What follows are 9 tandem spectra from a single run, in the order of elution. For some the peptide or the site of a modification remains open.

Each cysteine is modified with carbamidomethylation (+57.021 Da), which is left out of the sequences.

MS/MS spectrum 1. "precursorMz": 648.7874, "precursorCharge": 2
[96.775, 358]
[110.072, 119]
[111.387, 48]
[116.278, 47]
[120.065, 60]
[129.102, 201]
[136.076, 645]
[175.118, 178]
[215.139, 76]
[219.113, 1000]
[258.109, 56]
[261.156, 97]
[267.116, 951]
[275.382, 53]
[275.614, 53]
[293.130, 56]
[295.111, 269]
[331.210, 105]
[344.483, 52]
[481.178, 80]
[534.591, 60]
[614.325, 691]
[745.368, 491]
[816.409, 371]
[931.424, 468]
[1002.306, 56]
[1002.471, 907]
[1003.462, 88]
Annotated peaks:
ion	m/z
y1 +R	175.118
y3 +GV	331.210
y6 +GPE	614.325
y7 +M	745.368
y8 +A	816.409
y9 +N[Deamidated]	931.424
y10 +A	1002.471
b2 +YM	295.111
b4 +AN[Deamidated]	481.178
a2	267.116
int AN[Deamidated]A	258.109
immonium Y	136.076
Peptide: YMAN[Deamidated]AMGPEGVR (confident)
Mods: deamidation on N4
Formula: C54H85N15O18S2
Bonds covered: 7 of 11
Protein: Enoyl-[acyl-carrier-protein] reductase [NADH] FabI (fabI, P0AEK5)

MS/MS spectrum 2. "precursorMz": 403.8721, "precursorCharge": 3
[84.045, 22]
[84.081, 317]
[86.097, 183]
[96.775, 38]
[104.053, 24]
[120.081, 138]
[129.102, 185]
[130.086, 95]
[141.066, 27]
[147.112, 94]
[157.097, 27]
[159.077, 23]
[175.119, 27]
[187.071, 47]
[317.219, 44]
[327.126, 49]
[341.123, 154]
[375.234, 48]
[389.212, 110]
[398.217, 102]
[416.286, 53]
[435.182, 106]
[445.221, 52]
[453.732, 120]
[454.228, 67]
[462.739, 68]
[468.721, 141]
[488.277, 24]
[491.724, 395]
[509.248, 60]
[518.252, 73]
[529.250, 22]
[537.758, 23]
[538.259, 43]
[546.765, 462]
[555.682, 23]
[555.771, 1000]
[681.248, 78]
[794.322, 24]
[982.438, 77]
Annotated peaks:
ion	m/z
y1 +K	147.112
y3 +GI	317.219
y4 +V	416.286
y7(2+) +VE[Cation:Ca]I	398.217
y8(2+) +E	462.739
y10(2+) +GE	555.771
b2 +VG	157.097
b7	794.322
y1-NH3	130.086
y7-H2O(2+)	389.212
y8-H2O(2+)	453.732
y8-NH3(2+)	454.228
y9-H2O(2+)	518.252
y10-H2O(2+)	546.765
a2	129.102
int GE-CO	159.077
int GE	187.071
immonium E-H2O	84.045
immonium K-NH3	84.081
immonium L/I	86.097
Peptide: VGEEVEIVGIK with a calcium ion in place of two protons (+37.947 Da) (unlocalised) (probable)

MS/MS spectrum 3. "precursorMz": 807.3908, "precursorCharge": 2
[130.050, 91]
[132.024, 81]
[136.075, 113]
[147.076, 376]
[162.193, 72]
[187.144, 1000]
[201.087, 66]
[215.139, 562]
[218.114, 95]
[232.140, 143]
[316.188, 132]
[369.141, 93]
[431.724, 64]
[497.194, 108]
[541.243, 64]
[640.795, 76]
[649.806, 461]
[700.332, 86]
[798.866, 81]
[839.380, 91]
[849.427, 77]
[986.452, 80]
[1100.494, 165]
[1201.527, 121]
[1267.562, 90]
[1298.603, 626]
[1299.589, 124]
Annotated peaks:
ion	m/z
y1 +Q	147.076
y2 +A	218.114
y3 +E[Cation:Na]	369.141
y4 +Q	497.194
y7 +TQL	839.380
y8 +F	986.452
y9 +N	1100.494
y10 +T	1201.527
y11 +P	1298.603
b2 +TL	215.139
b3 +T	316.188
y1-NH3	130.050
y2-NH3	201.087
a2	187.144
prec-NH3(2+)	798.866
Peptide: TLTPTNFTQLQEAQ with a sodium ion in place of a proton (+21.982 Da); the site is not settled (probable)
Protein: Enterobactin biosynthesis protein YbdZ (ybdZ, P18393)

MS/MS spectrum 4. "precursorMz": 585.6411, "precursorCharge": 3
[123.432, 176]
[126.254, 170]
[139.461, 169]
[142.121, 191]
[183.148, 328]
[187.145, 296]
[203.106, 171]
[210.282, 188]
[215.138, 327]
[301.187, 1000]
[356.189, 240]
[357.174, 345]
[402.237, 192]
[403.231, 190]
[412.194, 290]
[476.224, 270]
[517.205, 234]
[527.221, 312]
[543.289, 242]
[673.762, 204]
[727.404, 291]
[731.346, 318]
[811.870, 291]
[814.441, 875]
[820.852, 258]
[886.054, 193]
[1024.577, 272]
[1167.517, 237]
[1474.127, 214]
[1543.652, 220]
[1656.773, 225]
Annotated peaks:
ion	m/z
y3 +PGK	301.187
y5 +NQ	543.289
y7 +AL	727.404
y8 +S	814.441
y10 +PI	1024.577
b4	357.174
b5 +C	517.205
b7 +IT	731.346
int IT-CO	187.145
int IT	215.138
Peptide: N[Deamidated]GLACITPISALNQPGK (probable)
Mods: deamidation on N1
Formula: C75H127N21O25S
Bonds covered: 7 of 16
Protein: Succinate dehydrogenase iron-sulfur subunit (sdhB, P07014)

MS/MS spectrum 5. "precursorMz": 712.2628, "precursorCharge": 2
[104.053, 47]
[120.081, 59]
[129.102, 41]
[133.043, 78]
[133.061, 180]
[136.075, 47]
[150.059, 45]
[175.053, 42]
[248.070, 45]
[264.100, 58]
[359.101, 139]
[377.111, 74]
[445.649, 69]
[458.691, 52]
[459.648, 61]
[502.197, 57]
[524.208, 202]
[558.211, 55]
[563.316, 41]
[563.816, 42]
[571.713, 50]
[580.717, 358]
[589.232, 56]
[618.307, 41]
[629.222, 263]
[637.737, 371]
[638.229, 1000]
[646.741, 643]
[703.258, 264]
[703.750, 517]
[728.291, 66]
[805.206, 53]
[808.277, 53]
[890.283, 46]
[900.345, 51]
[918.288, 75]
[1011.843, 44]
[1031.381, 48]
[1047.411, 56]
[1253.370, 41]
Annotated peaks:
ion	m/z
y1 +M	150.059
y2 +N	264.100
y8	900.345
y9 +F	1047.411
b2 +CS	248.070
b3 +E	377.111
b7	805.206
b8 +I	918.288
b9 +I	1031.381
b3-H2O	359.101
a1	133.043
prec-H2O(2+)	703.258
prec-NH3(2+)	703.750
immonium M	104.053
immonium F	120.081
Peptide: CSEFGDAIIENM plus a calcium ion in place of two protons (+37.947 Da), site not determined (likely)

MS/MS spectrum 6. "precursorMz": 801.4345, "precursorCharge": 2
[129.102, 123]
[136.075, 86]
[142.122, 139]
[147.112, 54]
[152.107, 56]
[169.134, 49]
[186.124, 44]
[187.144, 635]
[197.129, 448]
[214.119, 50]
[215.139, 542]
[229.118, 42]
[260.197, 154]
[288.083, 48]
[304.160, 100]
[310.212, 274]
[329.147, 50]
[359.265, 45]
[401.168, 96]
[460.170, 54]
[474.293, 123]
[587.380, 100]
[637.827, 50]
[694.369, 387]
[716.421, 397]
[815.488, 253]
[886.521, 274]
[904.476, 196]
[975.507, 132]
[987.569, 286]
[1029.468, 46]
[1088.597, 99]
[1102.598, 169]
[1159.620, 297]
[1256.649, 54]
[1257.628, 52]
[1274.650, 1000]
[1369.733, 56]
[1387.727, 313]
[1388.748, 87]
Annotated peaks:
ion	m/z
y1 +K	147.112
y2 +L	260.197
y3 +V	359.265
y4 +D	474.293
y5 +L	587.380
y6 +E	716.421
y7 +V	815.488
y8 +A	886.521
y9 +T	987.569
y10 +D	1102.598
y11 +G	1159.620
y12 +N[Deamidated]	1274.650
y12(2+)	637.827
y13 +L	1387.727
y13(2+)	694.369
b2 +LT	215.139
y1-H2O	129.102
y12-H2O	1256.649
y12-NH3	1257.628
y13-H2O	1369.733
b2-H2O	197.129
b3-H2O	310.212
a2	187.144
int LN[Deamidated]	229.118
int N[Deamidated]GD	288.083
int LN[Deamidated]GD	401.168
Peptide: LTLN[Deamidated]GDTAVELDVLK (confident)
Mods: deamidation on N4
Formula: C70H120N16O26
Bonds covered: 13 of 14
Protein: Citrate synthase (gltA, P0ABH7)

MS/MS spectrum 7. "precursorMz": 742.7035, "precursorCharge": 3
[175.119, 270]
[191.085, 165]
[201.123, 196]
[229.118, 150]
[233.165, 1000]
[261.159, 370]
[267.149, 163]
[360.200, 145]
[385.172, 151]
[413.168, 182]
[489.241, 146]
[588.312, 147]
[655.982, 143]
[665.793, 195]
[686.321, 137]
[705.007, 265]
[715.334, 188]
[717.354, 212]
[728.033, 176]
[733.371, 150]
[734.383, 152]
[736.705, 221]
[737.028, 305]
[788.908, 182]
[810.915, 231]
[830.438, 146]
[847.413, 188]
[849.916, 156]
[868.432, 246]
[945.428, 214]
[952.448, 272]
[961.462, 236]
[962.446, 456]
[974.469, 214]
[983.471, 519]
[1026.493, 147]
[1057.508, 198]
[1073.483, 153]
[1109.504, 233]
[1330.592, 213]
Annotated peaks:
ion	m/z
y1 +R	175.119
y3 +AN	360.200
y4 +E	489.241
y5 +V	588.312
y6 +E	717.354
y7 +I	830.438
y16(2+)	868.432
y18(2+) +TE	983.471
y19(3+) +F	705.007
b2 +IF	261.159
y18-H2O(2+)	974.469
a2	233.165
prec-H2O(3+)	736.705
prec-NH3(3+)	737.028
int SI	201.123
int EV	229.118
Peptide: IFTEDGVSIPVTVIEVEANR + a calcium ion in place of two protons (+37.947 Da) (site open) (possible)

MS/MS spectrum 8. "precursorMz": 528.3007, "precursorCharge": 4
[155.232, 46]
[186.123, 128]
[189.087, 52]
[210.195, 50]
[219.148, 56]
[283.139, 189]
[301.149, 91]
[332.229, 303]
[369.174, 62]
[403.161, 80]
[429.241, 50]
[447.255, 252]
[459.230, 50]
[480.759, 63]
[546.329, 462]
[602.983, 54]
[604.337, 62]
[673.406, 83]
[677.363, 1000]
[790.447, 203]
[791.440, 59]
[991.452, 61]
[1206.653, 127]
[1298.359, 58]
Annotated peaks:
ion	m/z
y3 +GKK	332.229
y4 +D	447.255
y5 +V	546.329
y6 +M	677.363
y7 +L	790.447
b11	1206.653
y4-H2O	429.241
b4-H2O	403.161
int GK	186.123
int DGK	301.149
Peptide: FGSELLAKFVNILMVDGKK with an M+1 precursor (probable)
Mods: none
Formula: C98H161N23O26S
Bonds covered: 6 of 18
Protein: Small ribosomal subunit protein uS7 (rpsG, P66607)

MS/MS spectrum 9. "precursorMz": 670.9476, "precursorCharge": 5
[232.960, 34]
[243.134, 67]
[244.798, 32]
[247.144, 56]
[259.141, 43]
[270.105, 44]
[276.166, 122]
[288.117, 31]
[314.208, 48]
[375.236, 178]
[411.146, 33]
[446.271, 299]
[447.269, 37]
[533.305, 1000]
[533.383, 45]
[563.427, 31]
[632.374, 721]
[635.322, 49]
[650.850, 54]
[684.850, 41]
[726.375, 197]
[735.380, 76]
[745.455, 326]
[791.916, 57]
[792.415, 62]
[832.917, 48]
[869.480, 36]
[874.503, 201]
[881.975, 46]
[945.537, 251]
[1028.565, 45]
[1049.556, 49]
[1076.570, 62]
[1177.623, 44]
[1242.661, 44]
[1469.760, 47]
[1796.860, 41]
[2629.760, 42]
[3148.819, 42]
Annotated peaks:
ion	m/z
y2 +TR	276.166
y3 +V	375.236
y4 +A	446.271
y5 +S	533.305
y6 +V	632.374
y7 +I	745.455
y8 +E	874.503
y9 +A	945.537
y10 +M	1076.570
y11 +T	1177.623
b3 +SLI	314.208
b10	1028.565
b12 +DV	1242.661
y2-NH3	259.141
b7-H2O	726.375
b14-H2O(2+)	684.850
b15-H2O	1469.760
b15-H2O(2+)	735.380
b16-H2O(2+)	791.916
b16-NH3(2+)	792.415
int IE	243.134
int ESA	288.117
Peptide: SLIEDSVGKVDVGSTLVESAGETMAEIVSAVTR with an M+1 precursor (probable)
Mods: none
Formula: C141H241N37O54S
Bonds covered: 13 of 32
Protein: Methyl-accepting chemotaxis protein I (tsr, P02942)

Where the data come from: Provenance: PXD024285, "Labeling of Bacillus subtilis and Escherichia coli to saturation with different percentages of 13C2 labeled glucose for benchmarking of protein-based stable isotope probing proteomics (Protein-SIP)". Species listed for the study: Escherichia coli and Bacillus subtilis subsp. subtilis 6051-HGW. Sample conditions: strain: K12; material: cells; medium: M9 minimal medium with glucose; treatment: glucose-2-13C labeling; dose: 0% 13C2 glucose (natural abundance). Digestion enzyme: trypsin. The peptide ions were fragmented by HCD; the mass spectrometer was Q Exactive Plus.